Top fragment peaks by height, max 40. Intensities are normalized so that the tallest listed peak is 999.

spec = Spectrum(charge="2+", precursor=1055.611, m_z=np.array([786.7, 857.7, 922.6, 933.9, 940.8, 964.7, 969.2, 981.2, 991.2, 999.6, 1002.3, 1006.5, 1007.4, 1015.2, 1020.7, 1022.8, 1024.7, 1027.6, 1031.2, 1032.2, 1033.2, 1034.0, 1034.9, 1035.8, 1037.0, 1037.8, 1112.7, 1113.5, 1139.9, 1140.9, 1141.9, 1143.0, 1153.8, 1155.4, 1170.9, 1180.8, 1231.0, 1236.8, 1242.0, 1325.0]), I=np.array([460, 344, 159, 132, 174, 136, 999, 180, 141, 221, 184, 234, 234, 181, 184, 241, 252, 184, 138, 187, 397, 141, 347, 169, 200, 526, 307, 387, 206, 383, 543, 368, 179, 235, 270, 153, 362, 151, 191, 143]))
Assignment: IAAGLTTGALAITVANPTDLVK, probability 0.60
Observed mass: 2109.207 Da
Ions assigned:
786.7 y7
857.7 y8
1170.9 y11
1242.0 y12
940.8 b11
922.6 b11-H2O
1325.0 b15

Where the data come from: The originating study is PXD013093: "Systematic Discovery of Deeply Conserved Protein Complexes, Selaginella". The sample was sourced from Selaginella moellendorffii. Conditions of this sample: run type: fraction series; material: green tissue; extract: native protein extract, size exclusion chromatography; fraction: SEC fraction 12. The digestion used trypsin. The data come from Orbitrap Fusion Lumos. Fragment tolerance: 0.5 m/z.